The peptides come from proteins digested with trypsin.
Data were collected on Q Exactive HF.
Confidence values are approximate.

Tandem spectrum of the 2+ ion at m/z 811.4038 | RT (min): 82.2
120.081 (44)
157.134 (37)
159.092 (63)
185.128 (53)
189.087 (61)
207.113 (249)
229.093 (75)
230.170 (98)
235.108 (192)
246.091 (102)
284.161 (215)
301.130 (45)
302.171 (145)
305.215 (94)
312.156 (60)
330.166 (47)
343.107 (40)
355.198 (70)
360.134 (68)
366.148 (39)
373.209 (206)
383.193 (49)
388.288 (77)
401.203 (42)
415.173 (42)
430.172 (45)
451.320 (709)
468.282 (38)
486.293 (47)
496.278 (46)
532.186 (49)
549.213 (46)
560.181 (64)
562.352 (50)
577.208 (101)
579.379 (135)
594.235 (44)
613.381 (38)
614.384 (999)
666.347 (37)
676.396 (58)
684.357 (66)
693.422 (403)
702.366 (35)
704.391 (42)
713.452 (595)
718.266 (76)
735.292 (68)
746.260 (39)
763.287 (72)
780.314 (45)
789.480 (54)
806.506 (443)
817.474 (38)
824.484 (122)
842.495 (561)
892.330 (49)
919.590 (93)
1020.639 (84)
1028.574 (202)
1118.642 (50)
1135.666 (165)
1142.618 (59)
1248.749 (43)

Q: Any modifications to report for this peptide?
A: Modified: yes (a TMTpro tag on K10).

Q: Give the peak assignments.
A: 120.081 [imm. F], 159.092 [imm. W], 207.113 [a(2)], 229.093 [internal NN], 235.108 [b(2)], 246.091 [internal MN], 301.130 [internal NW], 305.215 [whole tag], 360.134 [internal MNN], 366.148 [b(3)], 415.173 [internal NNW], 430.172 [internal NWE], 451.320 [y(1)], 577.208 [b(5)-NH3], 594.235 [b(5)], 614.384 [y(2)], 713.452 [y(3)], 763.287 [b(6)-NH3], 780.314 [b(6)], 824.484 [y(4)-H2O], 842.495 [y(4)], 892.330 [b(7)-NH3], 1028.574 [y(5)], 1142.618 [y(6)]

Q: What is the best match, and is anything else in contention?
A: SFMNNWEVYK[TMTpro]
Reliability: 99%

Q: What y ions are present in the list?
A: y1, y2, y3, y4, y5 and y6.

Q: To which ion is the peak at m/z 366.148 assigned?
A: Peak m/z 366.148 -> b(3): the first 3 residues (SFM), charge 1+.